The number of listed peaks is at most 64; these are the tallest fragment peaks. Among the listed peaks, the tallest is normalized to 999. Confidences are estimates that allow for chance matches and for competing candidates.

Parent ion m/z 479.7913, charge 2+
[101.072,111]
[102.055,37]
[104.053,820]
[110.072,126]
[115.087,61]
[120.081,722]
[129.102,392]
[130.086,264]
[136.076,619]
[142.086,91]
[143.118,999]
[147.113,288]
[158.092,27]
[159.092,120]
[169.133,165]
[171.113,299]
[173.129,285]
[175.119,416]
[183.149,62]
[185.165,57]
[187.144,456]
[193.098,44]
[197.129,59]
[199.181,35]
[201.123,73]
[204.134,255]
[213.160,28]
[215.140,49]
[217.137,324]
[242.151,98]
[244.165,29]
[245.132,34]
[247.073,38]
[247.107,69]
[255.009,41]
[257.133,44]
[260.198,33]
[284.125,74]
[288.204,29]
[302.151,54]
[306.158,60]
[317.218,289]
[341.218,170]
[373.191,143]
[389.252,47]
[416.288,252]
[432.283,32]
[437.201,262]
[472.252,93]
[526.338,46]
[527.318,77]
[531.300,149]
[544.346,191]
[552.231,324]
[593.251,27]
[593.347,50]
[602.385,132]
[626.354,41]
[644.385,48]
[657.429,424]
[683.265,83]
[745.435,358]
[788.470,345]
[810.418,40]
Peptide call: GLMLQVLGK
Est. probability: 0.99
Precursor error: -0.1 ppm; Intensity explained: 47%; Bond coverage: 7 of 8; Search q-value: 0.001; Observed mass: 957.568 Da; Order not shown by the fragments: G1-L2
Labelled peaks: Imm-Q 101.072; Imm-M 104.053; y1-H2O 129.102; y1-NH3 130.086; a2 143.118; y1 147.113; b2 171.113; y2 204.134; b3 302.151; y3 317.218; internal LQV 341.218; internal MLQ 373.191; y4 416.288; y5-NH3 527.318; y5 544.346; y6 657.429; y7 788.470

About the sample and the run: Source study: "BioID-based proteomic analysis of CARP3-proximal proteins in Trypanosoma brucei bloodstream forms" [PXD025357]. The biological source of the sample is Trypanosoma brucei. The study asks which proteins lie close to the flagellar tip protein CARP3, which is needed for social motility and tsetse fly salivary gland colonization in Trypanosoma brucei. The sample: material: cells; time: bloodstream form. The enzyme used for digestion was trypsin. The instrument in this experiment was Q Exactive. The peak lists were processed by MaxQuant, which moves fragments of known charge to their 1+ m/z.